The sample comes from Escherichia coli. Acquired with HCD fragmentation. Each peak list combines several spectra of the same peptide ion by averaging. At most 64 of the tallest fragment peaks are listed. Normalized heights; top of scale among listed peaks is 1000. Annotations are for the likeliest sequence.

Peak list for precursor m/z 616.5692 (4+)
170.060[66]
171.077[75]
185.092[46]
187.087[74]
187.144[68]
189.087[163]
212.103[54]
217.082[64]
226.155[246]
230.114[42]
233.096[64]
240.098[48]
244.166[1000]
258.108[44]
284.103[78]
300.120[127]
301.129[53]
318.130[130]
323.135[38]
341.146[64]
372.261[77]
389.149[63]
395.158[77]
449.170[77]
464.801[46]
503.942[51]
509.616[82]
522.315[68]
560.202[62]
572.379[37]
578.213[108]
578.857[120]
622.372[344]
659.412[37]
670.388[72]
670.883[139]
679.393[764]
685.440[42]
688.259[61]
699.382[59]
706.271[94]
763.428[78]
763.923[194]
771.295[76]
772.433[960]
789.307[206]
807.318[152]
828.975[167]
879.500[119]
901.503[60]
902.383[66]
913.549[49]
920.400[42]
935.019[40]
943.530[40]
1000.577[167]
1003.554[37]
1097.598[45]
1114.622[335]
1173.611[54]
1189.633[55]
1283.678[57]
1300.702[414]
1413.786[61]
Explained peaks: 171.08 = b2-H2O; 189.09 = b2; 212.10 = internal QT-H2O; 217.08 = internal SE; 226.16 = y2-H2O; 230.11 = internal QT; 240.10 = internal EQ-H2O; 244.17 = y2; 258.11 = internal EQ; 300.12 = b3-H2O; 301.13 = internal WN; 318.13 = b3; 372.26 = y3; 389.15 = internal MEQ; 449.17 = b4; 464.80 = y8^2; 522.32 = y9^2; 560.20 = b5-H2O; 572.38 = y5; 578.21 = b5; 578.86 = y10^2; 622.37 = y11^2; 659.41 = y6; 670.39 = y12-H2O^2; 670.88 = y12-NH3^2; 679.39 = y12^2; 688.26 = b6-H2O; 706.27 = b6; 763.43 = y13-H2O^2; 763.92 = y13-NH3^2; 772.43 = y13^2; 789.31 = b7-H2O; 807.32 = b7; 828.98 = y14^2; 879.50 = y15^2; 920.40 = b8; 935.02 = y16-NH3^2; 943.53 = y16^2
Potential peptides:
* TSEMEQTLWNSIDRLSSLKPK [very strong, 99%]
Mods: none | Elemental formula: C106H175N29O36S | Bonds covered: 16 of 20 | Organism: Escherichia coli | Stretches of unproven order: T1-S2, R14-L15, S17-L18, P20-K21